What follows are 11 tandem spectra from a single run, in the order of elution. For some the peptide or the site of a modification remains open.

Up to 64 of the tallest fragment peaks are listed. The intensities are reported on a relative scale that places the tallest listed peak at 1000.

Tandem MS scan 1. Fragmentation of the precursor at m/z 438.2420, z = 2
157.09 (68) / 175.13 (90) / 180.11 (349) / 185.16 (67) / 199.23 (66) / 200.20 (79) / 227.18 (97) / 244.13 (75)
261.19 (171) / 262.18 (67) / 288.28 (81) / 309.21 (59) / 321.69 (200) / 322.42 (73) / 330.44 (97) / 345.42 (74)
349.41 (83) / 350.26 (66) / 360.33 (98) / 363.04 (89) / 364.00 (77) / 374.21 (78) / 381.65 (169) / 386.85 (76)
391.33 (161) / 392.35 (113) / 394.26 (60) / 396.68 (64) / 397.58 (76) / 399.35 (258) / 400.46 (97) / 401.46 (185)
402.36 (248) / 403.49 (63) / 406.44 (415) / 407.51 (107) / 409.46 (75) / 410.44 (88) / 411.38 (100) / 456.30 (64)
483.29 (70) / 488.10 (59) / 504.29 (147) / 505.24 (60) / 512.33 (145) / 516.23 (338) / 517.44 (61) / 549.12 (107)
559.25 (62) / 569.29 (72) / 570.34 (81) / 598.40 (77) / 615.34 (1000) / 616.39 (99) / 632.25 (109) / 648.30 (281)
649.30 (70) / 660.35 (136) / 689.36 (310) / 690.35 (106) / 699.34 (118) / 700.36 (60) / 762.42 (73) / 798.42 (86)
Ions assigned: y1 (175.13), y3 (345.42), y4 (402.36), y5 (516.23), y6 (615.34), y7 (762.42), b2 (261.19), b3 (360.33), y1-H2O (157.09), y6-NH3 (598.40), b4-H2O (456.30), y4 isotope (403.49), y6 isotope (616.39)
Candidates:
1. LM[Oxidation]VNGVAR | very strong, 99%
Formula: C36H66N12O11S | Calculated monoisotopic mass: 874.4695 Da | Precursor mass error: -0.0 ppm | Backbone bonds with an ion: 6 of 7 | Precursor neutral mass: 874.469 Da | Residues the ladder does not order: V6-A7

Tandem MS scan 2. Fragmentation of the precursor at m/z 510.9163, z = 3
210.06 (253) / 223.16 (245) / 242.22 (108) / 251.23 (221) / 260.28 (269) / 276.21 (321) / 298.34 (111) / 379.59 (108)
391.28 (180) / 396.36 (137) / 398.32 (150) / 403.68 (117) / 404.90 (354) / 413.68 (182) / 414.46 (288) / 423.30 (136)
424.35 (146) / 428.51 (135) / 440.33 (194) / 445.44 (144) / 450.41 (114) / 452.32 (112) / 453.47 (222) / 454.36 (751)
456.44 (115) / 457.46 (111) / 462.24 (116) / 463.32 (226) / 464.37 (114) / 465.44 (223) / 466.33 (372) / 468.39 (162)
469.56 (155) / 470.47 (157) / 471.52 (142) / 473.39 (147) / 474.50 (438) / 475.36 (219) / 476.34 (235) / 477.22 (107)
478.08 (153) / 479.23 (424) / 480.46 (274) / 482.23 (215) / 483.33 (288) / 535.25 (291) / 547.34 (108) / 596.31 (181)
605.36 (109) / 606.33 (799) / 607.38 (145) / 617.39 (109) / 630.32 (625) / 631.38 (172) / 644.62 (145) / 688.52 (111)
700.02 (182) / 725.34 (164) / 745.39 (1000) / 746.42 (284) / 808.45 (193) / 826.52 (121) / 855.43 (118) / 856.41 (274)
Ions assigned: y4 (535.25), y5 (606.33), y7^2 (403.68), y8^2 (468.39), b6 (596.31), b7 (725.34), b8 (826.52), b8^2 (413.68), b9^2 (463.32), b12^2 (605.36), b5-H2O (479.23), b8-H2O^2 (404.90), b9-H2O^2 (454.36), y5 isotope (607.38)
Candidates:
1. HTGNSVETVANVM[Oxidation]R | weak, 50%
Precursor neutral mass: 1529.727 Da

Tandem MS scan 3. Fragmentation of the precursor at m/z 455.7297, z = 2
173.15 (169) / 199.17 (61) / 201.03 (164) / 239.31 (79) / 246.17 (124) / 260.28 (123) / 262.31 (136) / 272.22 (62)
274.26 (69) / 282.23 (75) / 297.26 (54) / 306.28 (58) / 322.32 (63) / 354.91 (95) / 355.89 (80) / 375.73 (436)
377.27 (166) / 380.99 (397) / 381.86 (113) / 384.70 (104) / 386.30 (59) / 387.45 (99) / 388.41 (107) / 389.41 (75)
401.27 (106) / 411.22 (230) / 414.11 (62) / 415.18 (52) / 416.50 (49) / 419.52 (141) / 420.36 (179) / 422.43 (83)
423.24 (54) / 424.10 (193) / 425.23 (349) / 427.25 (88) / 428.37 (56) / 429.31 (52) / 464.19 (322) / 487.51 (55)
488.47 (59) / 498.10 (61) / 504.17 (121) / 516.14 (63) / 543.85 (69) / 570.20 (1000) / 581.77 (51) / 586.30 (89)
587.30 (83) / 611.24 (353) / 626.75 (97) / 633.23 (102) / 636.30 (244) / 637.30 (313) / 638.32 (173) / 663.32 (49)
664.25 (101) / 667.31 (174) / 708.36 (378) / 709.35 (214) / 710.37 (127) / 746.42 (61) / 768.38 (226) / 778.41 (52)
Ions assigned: y2 (260.28), y5 (667.31), y6 (768.38), y6^2 (384.70), y7^2 (420.36), b6-H2O (633.23), b7-H2O (746.42), y4 or b5-H2O (504.17)
Candidates:
1. AATYDEIK | strong, 95%
Formula: C40H63N9O15 | Calculated monoisotopic mass: 909.4444 Da | Precursor mass error: +0.5 ppm | Backbone bonds with an ion: 4 of 7 | Precursor neutral mass: 909.445 Da | Residues the ladder does not order: Y4-E6, I7-K8

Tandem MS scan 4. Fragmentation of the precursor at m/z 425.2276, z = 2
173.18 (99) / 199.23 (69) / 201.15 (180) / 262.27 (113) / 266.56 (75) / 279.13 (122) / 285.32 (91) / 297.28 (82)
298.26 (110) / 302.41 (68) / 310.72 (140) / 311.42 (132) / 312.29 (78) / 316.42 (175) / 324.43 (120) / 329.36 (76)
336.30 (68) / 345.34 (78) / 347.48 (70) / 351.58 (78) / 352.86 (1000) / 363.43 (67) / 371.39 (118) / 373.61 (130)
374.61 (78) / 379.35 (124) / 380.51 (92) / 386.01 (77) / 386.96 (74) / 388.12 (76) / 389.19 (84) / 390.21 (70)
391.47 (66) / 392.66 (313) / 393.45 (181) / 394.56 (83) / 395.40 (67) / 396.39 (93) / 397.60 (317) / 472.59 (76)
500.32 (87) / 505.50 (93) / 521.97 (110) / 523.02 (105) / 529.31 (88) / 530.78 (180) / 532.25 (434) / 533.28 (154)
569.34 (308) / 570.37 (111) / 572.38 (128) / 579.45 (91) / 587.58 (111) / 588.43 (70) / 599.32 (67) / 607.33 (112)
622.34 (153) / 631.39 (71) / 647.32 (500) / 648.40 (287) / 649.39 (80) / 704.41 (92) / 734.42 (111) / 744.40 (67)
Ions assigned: -
Candidates: no peptide assigned
Precursor neutral mass: 848.441 Da

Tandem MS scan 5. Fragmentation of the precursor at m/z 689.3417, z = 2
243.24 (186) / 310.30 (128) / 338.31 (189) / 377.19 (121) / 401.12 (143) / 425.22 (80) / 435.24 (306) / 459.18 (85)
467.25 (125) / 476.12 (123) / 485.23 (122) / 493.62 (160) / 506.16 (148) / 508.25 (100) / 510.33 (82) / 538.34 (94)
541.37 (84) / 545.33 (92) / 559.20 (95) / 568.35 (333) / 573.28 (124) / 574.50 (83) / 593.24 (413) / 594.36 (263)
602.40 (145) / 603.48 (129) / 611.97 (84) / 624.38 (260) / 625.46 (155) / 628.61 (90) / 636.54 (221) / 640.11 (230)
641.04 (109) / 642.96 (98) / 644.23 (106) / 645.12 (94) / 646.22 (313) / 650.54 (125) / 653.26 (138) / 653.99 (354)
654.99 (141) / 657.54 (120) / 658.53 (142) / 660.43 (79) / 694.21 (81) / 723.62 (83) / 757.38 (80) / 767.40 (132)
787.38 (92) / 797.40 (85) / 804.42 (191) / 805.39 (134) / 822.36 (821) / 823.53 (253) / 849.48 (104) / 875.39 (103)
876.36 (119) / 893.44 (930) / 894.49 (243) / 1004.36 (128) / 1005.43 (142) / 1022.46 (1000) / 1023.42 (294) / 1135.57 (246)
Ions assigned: y3 (377.19), y4 (506.16), y5 (593.24), y6 (694.21), y7 (822.36), y8 (893.44), y9 (1022.46), y10 (1135.57), y10^2 (568.35), b2 (243.24), b4 (485.23), y7-H2O (804.42), y8-H2O (875.39), y8-NH3 (876.36), y9-NH3 (1005.43), b4-H2O (467.25), b5-H2O (538.34), b7-H2O (767.40), a7 (757.38), y7 isotope (823.53), y8 isotope (894.49), y9 isotope (1023.42)
Candidates:
1. ELIEAQTSETEK | very strong, 99%
Formula: C57H96N14O25 | Calculated monoisotopic mass: 1376.6671 Da | Precursor mass error: +1.3 ppm | Backbone bonds with an ion: 8 of 11 | Precursor neutral mass: 1376.669 Da | Residues the ladder does not order: E1-L2, T10-K12

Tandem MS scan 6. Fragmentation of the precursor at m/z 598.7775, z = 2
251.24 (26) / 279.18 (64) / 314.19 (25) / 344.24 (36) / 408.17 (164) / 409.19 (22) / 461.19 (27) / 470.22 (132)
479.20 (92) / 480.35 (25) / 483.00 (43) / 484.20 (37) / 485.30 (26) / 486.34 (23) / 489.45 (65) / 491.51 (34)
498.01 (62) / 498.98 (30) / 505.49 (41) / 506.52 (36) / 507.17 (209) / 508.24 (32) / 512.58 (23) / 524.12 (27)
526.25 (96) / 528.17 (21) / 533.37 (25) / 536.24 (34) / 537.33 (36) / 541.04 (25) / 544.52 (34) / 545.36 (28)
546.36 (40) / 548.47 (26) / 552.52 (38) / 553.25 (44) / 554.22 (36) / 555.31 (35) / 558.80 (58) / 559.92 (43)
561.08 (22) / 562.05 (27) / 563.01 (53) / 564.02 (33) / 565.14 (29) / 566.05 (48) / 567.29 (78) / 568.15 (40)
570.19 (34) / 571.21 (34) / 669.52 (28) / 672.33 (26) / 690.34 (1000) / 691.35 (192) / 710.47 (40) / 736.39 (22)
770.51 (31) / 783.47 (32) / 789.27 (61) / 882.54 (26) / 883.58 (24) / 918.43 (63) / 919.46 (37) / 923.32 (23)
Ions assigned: y4 (536.24), y6 (690.34), y8 (918.43), b2 (279.18), b3 (408.17), b4 (507.17), y6-H2O (672.33), a4 (479.20), b3 isotope (409.19), b4 isotope (508.24), y6 isotope (691.35), y8 isotope (919.46)
Candidates:
1. YDEVPGPEYK | strong, 90%
Formula: C55H77N11O19 | Calculated monoisotopic mass: 1195.5397 Da | Precursor mass error: +0.6 ppm | Backbone bonds with an ion: 4 of 9 | Precursor neutral mass: 1195.540 Da | Residues the ladder does not order: Y1-D2, P5-G6, P7-K10

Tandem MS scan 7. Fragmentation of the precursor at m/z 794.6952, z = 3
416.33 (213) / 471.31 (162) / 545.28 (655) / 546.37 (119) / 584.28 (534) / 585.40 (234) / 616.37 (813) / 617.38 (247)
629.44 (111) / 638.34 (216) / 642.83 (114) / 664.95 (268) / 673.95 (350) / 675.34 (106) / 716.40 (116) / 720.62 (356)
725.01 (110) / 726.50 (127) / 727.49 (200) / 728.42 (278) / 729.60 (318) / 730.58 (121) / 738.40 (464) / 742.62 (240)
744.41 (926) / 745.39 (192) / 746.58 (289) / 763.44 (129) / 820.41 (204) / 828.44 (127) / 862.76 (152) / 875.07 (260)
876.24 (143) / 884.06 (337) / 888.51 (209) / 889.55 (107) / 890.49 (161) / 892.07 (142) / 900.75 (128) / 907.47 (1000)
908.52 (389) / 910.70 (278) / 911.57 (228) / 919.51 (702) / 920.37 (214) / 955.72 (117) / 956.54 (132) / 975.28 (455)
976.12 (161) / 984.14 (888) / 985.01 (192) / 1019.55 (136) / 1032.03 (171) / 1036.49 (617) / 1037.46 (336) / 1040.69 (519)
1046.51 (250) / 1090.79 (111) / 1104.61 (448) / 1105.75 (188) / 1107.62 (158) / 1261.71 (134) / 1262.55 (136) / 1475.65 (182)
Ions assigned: y3 (416.33), y4 (545.28), y5 (616.37), y6 (744.41), y7 (907.47), y8 (1036.49), y9 (1107.62), y17^2 (956.54), b4 (471.31), b5 (584.28), b7 (728.42), b8 (888.51), b10 (1046.51), b12^2 (638.34), b13^2 (673.95), b14 (1475.65), b14^2 (738.40), b16^2 (884.06), b17^2 (919.51), b18^2 (984.14), b19^2 (1040.69), b20^2 (1104.61), y7-NH3 (890.49), b12-H2O^2 (629.44), b13-H2O^2 (664.95), b16-H2O^2 (875.07), y4 isotope (546.37), b5 isotope (585.40), y5 isotope (617.38), y6 isotope (745.39), b8 isotope (889.55), y7 isotope (908.52), y8 isotope (1037.46)
Candidates:
1. RDQALGSC[Carbamidomethyl]SANDAEYQAELQR | very strong, 99%
Formula: C95H152N32O38S | Calculated monoisotopic mass: 2381.0666 Da | Precursor mass error: -1.2 ppm | Backbone bonds with an ion: 14 of 20 | Precursor neutral mass: 2381.064 Da | Residues the ladder does not order: R1-A4, G6-S7, S9-A10, N11-D12

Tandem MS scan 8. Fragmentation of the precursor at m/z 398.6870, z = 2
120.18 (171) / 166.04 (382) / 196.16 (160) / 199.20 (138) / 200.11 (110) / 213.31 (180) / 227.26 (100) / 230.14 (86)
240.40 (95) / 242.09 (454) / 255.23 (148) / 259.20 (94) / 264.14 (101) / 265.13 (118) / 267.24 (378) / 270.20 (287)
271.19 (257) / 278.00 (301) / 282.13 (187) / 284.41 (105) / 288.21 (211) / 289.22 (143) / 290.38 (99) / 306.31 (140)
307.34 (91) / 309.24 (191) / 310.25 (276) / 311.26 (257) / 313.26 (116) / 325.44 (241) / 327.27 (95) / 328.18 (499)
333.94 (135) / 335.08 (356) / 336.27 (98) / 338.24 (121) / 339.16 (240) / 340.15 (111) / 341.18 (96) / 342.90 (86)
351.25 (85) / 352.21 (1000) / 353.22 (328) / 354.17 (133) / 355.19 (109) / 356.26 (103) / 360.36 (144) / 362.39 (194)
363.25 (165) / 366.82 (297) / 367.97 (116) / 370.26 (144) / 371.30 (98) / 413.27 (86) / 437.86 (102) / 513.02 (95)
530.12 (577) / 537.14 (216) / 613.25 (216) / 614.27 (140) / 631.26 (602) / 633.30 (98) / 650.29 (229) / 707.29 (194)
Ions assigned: -
Candidates: none found
Precursor neutral mass: 795.359 Da

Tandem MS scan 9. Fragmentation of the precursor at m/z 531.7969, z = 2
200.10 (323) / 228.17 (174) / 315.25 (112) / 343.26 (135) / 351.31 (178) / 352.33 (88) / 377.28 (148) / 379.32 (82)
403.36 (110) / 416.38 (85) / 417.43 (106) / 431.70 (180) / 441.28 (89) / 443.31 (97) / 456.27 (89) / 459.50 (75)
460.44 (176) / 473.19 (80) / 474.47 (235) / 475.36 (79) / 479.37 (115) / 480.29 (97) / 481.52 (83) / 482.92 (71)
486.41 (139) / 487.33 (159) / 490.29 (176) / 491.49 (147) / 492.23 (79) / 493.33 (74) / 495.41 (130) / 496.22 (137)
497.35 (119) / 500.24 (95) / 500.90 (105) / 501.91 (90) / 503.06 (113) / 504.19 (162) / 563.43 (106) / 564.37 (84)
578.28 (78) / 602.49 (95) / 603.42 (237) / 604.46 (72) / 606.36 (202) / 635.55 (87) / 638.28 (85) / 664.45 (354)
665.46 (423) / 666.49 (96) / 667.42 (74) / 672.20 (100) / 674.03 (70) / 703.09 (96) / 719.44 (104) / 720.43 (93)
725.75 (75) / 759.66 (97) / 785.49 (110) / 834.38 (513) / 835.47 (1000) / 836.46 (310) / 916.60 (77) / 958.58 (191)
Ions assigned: y4 (460.44), y7 (835.47), b2 (228.17), b3 (343.26), b4 (490.29), b5 (603.42), b8 (916.60), b4-NH3 (473.19), b7-H2O (785.49), a2 (200.10), a3 (315.25), b5 isotope (604.46), y7 isotope (836.46)
Candidates:
1. NIDM[Oxidation]ISLIK | very strong, 99%
Formula: C46H83N11O15S | Calculated monoisotopic mass: 1061.5791 Da | Precursor mass error: +0.2 ppm | Backbone bonds with an ion: 5 of 8 | Precursor neutral mass: 1061.579 Da | Residues the ladder does not order: N1-I2, S6-I8

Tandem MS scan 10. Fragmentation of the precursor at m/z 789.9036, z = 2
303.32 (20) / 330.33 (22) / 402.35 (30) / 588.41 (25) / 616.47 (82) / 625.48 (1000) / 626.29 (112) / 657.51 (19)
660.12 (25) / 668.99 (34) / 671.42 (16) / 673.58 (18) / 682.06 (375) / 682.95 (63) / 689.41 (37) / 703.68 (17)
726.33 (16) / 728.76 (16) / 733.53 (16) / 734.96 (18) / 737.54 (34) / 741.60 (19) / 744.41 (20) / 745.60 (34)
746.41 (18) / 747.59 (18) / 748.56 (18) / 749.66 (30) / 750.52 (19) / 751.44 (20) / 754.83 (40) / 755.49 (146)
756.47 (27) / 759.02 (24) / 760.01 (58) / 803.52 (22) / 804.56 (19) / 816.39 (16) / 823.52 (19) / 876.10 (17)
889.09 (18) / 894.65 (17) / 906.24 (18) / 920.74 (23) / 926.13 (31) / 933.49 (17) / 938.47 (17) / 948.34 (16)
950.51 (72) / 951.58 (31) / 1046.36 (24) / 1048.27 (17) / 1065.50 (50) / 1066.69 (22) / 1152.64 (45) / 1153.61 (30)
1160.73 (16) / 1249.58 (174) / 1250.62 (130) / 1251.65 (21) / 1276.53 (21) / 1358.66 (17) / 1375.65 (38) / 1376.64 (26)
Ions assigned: y3 (303.32), y6 (588.41), y7 (689.41), y8 (803.52), y9 (950.51), y10 (1065.50), y11 (1152.64), y12 (1249.58), y12^2 (625.48), y13^2 (682.06), b12 (1276.53), b13 (1375.65), y12-H2O^2 (616.47), y9 isotope (951.58), y10 isotope (1066.69), y11 isotope (1153.61), y12 isotope (1250.62), b13 isotope (1376.64)
Candidates:
1. SELPSDFNTSVVVGK | very strong, 99%
Formula: C69H111N17O25 | Calculated monoisotopic mass: 1577.7937 Da | Precursor mass error: -0.7 ppm | Backbone bonds with an ion: 10 of 14 | Precursor neutral mass: 1577.793 Da | Residues the ladder does not order: S1-E2, S10-V12, G14-K15

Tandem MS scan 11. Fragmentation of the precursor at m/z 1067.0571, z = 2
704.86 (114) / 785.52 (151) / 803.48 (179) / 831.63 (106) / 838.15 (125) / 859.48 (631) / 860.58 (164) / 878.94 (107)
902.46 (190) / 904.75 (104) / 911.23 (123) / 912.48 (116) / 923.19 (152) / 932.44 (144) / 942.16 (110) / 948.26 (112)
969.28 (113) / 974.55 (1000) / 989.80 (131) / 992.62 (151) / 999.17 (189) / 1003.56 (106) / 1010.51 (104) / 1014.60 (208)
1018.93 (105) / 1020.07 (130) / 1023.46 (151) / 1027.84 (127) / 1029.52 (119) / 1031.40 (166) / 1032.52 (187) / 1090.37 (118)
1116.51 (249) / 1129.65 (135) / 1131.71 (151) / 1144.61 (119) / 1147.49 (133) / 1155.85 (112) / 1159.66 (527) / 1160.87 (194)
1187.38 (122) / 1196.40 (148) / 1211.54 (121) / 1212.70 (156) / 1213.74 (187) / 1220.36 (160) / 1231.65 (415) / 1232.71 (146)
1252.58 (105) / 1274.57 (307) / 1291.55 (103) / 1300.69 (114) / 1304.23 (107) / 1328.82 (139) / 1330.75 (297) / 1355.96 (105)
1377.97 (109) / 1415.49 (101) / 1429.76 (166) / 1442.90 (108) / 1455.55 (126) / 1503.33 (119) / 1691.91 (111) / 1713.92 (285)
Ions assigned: y8 (859.48), y9 (974.55), y11 (1116.51), y12 (1231.65), y13 (1330.75), y14 (1429.76), y16 (1691.91), b8 (803.48), b9 (902.46), b12 (1159.66), b13 (1274.57), b17 (1713.92), b8-H2O (785.52), a12 (1131.71), y8 isotope (860.58), y12 isotope (1232.71)
Candidates:
1. AVSAIVYVVDAADPDNLSVSK | strong, 90%
Formula: C94H153N23O33 | Calculated monoisotopic mass: 2132.1001 Da | Precursor mass error: -0.2 ppm | Backbone bonds with an ion: 8 of 20 | Precursor neutral mass: 2132.100 Da | Residues the ladder does not order: A1-I5, V6-Y7, P14-L17, S18-K21

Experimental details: Sample from Arabidopsis thaliana. Experimental condition: strain: Col-0; material: whole seedlings; genotype: overexpression of GFP-ΔMRF7 (lacking DUF593); treatment: GFP-Trap pull-down; time: 2 weeks; medium: half-strength MS agar; extract: GFP-Trap co-immunoprecipitate, in-gel trypsin digest. The protease used was trypsin. MS2 spectra: CID, acquired on LTQ Orbitrap Velos. Expect fragment mass errors of up to 0.5 m/z.